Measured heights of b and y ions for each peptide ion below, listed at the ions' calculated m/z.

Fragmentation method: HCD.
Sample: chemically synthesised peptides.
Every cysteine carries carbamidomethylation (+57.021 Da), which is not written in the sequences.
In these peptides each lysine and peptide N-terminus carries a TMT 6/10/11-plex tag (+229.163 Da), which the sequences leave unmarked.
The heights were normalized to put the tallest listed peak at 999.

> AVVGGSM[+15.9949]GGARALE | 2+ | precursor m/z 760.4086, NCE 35
148.060=50 y1, 261.145=80 y2, 301.207=979 b1, 332.182=20 y3, 400.276=999 b2
488.283=30 y4, 499.344=460 b3, 556.366=100 b4, 559.320=20 y5, 594.821=100 b11 2+
613.387=70 b5, 616.341=60 y6, 630.340=30 b12 2+, 673.363=90 y7, 686.882=80 b13 2+
700.419=80 b6, 847.455=20 b7, 964.452=10 y10, 1021.473=50 y11, 1120.542=30 y12
1219.610=10 y13

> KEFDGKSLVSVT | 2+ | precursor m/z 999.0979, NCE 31
587.428=110 b1, 696.926=130 b6 2+, 716.471=80 b2, 740.442=190 b7 2+, 796.984=549 b8 2+
846.519=999 b9 2+, 863.539=50 b3, 890.035=819 b10 2+, 939.569=649 b11 2+, 978.566=799 b4
1019.630=559 y8, 1035.588=20 b5, 1134.657=40 y9, 1281.725=50 y10, 1392.845=20 b6
1410.768=70 y11, 1692.030=20 b9

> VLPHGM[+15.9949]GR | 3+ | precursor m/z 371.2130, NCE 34
175.119=110 y1, 232.140=80 y2, 287.132=20 y5 2+, 329.239=270 b1, 335.658=30 y6 2+
338.721=90 b4 2+, 367.232=50 b5 2+, 436.197=160 y4, 442.323=999 b2, 539.375=90 b3
573.256=50 y5, 670.309=10 y6

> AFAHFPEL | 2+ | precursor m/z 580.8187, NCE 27
261.145=30 y2, 301.207=20 b1, 328.690=230 b4 2+, 358.197=999 y3, 402.224=240 b5 2+
448.276=20 b2, 450.750=50 b6 2+, 505.266=160 y4, 515.271=260 b7 2+, 519.313=130 b3
656.372=470 b4, 803.440=749 b5

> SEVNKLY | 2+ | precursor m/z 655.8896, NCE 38
295.165=20 y2, 317.202=260 b1, 446.245=729 b2, 508.811=999 b5 2+, 545.313=380 b3
565.353=809 b6 2+, 652.423=200 y3, 659.356=300 b4, 766.466=300 y4, 865.534=250 y5
994.577=170 y6

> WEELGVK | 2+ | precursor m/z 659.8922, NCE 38
376.276=999 y1, 416.250=579 b1, 475.344=220 y2, 532.366=899 y3, 545.292=649 b2
645.450=569 y4, 674.335=879 b3, 774.492=390 y5, 787.419=380 b4, 844.440=460 b5
903.535=440 y6, 943.509=290 b6

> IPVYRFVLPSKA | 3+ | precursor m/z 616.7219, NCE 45
316.202=80 y4 2+, 343.254=989 b1, 429.774=220 b5 2+, 440.307=50 b2, 447.313=180 y2
503.308=30 b6 2+, 534.345=260 y3, 539.375=460 b3, 552.842=60 b7 2+, 573.863=20 y8 2+
609.384=20 b8 2+, 631.398=999 y4, 701.426=20 b10 2+, 702.439=100 b4, 744.482=240 y5
753.456=310 y11 2+, 843.550=80 y6, 990.619=60 y7, 1104.677=20 b7, 1217.761=10 b8
1505.904=20 y11

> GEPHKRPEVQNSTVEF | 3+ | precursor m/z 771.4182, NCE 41
166.086=866 y1, 287.192=173 b1, 295.129=51 y2, 416.234=999 b2, 504.306=163 b5 2+
513.287=51 b3, 582.356=133 b6 2+, 650.346=112 b4, 695.404=245 b8 2+, 744.938=102 b9 2+
808.967=204 b10 2+, 831.954=82 y12 2+, 865.989=275 b11 2+, 900.484=122 y13 2+, 909.505=133 b12 2+
960.029=61 b13 2+, 1007.604=41 b5

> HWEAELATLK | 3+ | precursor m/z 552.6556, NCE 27
245.184=20 y2 2+, 277.158=20 b2 2+, 295.707=40 y3 2+, 341.679=160 b3 2+, 367.229=70 b1
376.276=509 y1, 377.198=260 b4 2+, 441.719=999 b5 2+, 489.360=380 y2, 498.261=500 b6 2+
533.780=140 b7 2+, 552.329=200 y8 2+, 553.308=60 b2, 584.303=60 b8 2+, 590.407=589 y3
661.445=380 y4, 682.351=110 b3, 753.388=70 b4, 774.529=80 y5, 882.431=380 b5
903.571=20 y6, 974.608=10 y7, 995.515=90 b6, 1066.552=50 b7

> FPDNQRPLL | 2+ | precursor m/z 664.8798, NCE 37
132.102=20 y1, 245.186=60 y2, 342.239=200 y3, 377.239=999 b1, 474.291=20 b2
476.764=50 y8 2+, 494.264=539 b6 2+, 498.340=40 y4, 589.318=599 b3, 599.333=70 b8 2+
626.398=60 y5, 703.361=140 b4, 740.441=639 y6, 831.420=110 b5, 855.468=50 y7
952.521=789 y8